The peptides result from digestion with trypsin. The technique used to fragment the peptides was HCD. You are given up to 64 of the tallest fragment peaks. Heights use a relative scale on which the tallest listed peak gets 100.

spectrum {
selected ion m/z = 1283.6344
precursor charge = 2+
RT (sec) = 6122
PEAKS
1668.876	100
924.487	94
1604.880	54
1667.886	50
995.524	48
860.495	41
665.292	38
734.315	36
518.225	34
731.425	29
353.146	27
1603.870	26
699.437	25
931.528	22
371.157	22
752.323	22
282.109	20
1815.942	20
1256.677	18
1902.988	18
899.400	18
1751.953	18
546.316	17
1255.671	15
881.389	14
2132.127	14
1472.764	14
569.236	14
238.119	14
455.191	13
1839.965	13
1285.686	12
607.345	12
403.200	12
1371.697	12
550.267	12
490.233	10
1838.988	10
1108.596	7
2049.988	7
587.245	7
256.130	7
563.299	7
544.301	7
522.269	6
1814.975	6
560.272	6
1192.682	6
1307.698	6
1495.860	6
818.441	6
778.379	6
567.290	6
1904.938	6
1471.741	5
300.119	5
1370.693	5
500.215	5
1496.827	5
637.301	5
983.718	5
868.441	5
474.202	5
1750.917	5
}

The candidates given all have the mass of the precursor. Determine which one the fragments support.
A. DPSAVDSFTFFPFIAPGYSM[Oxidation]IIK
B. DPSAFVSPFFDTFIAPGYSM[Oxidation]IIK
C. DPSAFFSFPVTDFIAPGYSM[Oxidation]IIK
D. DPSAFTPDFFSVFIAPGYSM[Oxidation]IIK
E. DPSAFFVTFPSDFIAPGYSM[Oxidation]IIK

The answer is DPSAFFSFPVTDFIAPGYSM[Oxidation]IIK, option C.

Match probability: 0.99
Peak annotations: 238.119 [internal PSA-H2O]; 256.130 [internal PSA]; 282.109 [b3-H2O]; 300.119 [b3]; 353.146 [b4-H2O]; 371.157 [b4]; 403.200 [internal PSAF]; 500.215 [b5-H2O]; 518.225 [b5]; 550.267 [internal PSAFF]; 560.272 [internal PVTDF]; 607.345 [y5]; 637.301 [a6]; 665.292 [b6]; 734.315 [b7-H2O]; 752.323 [b7]; 881.389 [b8-H2O]; 899.400 [b8]; 924.487 [y8]; 931.528 [y9-CH4SO]; 995.524 [y9]; 1108.596 [y10]; 1255.671 [y11]; 1256.677 [y11 iso1]; 1370.693 [y12]; 1471.741 [y13]; 1603.870 [y15-CH4SO]; 1667.886 [y15]; 1668.876 [y15 iso1]